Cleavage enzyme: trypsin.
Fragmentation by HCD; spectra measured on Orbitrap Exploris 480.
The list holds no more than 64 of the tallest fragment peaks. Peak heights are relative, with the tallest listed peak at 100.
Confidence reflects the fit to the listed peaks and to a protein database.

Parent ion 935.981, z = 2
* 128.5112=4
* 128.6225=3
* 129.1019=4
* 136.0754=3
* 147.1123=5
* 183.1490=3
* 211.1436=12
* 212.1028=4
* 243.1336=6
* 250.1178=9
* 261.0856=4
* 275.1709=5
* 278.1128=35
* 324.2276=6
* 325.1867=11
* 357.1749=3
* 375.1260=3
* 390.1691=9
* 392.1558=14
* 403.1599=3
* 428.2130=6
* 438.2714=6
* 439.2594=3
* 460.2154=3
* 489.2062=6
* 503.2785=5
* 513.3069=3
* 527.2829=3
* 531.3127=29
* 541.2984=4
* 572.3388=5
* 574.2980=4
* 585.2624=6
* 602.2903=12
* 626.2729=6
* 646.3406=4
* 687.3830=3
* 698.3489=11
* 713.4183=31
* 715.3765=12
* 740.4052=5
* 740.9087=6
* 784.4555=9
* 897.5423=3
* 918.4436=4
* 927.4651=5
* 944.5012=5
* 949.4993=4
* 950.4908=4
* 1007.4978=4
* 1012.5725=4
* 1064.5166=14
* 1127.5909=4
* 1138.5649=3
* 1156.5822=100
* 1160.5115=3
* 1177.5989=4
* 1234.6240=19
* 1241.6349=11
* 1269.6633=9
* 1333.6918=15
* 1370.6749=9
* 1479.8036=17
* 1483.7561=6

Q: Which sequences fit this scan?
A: NYNPLIPDNLADPSLSK
Posterior probability: 99%

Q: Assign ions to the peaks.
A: 129.1019 is y1-H2O; 136.0754 is imm(Y); 147.1123 is y1; 183.1490 is PL-CO internal; 211.1436 is PL internal; 212.1028 is NP internal; 250.1178 is a2; 261.0856 is b2-NH3; 278.1128 is b2; 324.2276 is PLI internal; 325.1867 is NPL internal; 375.1260 is b3-NH3; 392.1558 is b3; 438.2714 is NPLI internal; 489.2062 is b4; 513.3069 is y5-H2O; 531.3127 is y5; 574.2980 is a5; 585.2624 is b5-NH3; 602.2903 is b5; 626.2729 is PDNLAD internal; 646.3406 is y6; 687.3830 is a6; 698.3489 is b6-NH3; 715.3765 is b6; 740.4052 is y14^2; 740.9087 is y14^2 isotope; 944.5012 is y9; 1138.5649 is y11-H2O; 1156.5822 is y11; 1269.6633 is y12; 1479.8036 is y14
Looks chimeric with: IEM(+15.99)LENDDLAPLIDQK [z=2] - 243.1336 is b2; 275.1709 is y2; 390.1691 is b3; 503.2785 is y4; 713.4183 is y6; 784.4555 is y7; 897.5423 is y8; 1127.5909 is y10; 1160.5115 is b10; 1241.6349 is y11; 1370.6749 is y12; 1483.7561 is y13